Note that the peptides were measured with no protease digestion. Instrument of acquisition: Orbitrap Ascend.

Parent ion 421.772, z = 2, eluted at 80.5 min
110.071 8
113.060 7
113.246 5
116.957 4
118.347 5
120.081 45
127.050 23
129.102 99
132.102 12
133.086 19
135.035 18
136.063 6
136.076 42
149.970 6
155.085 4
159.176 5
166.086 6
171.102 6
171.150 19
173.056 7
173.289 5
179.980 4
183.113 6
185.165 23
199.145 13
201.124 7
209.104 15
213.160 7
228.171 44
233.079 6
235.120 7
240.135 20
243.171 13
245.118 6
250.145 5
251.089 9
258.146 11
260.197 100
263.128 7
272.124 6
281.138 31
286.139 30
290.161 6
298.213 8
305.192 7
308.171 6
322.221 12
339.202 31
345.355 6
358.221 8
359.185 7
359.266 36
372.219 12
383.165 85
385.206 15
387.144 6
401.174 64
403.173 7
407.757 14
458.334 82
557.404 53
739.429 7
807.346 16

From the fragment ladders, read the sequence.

Precursor neutral mass is 841.529 Da (m/z 421.772, charge state 2+).

y-ion series, C-terminus onward, starting at 19.018 (water plus a proton):
y1 132.102: +113.084 = L/I
y2 260.197: +128.095 = K
y3 359.266: +99.069 = V
y4 458.334: +99.068 = V
y5 557.404: +99.070 = V
From the final y ion to the whole peptide (MH+): 285.13 = possibly E + R, or V + W (order not shown)

b ions read from the N-terminal end; the starting point is a proton (1.007):
b2 173.056: +172.049 = possibly D + G (order not shown)
b3 286.139: +113.083 = L/I
b4 385.206: +99.067 = V

Together the steps give {172.049}LVVVKL, with each open stretch written as its mass. I and L are not distinguished.

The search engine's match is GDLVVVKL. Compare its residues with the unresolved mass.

The gap of 172.049 is GD, calculated 172.048.
Whole peptide: calculated 841.527 Da, measured 841.529.

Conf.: confident, 99%
Matched peaks: 260.197 (y2); 458.334 (y4); 557.404 (y5); 359.266 (y3); 286.139 (b3); 385.206 (b4); 243.171 (y2-NH3); 132.102 (y1); 258.146 (a3); 298.213 (internal VVV); 173.056 (b2)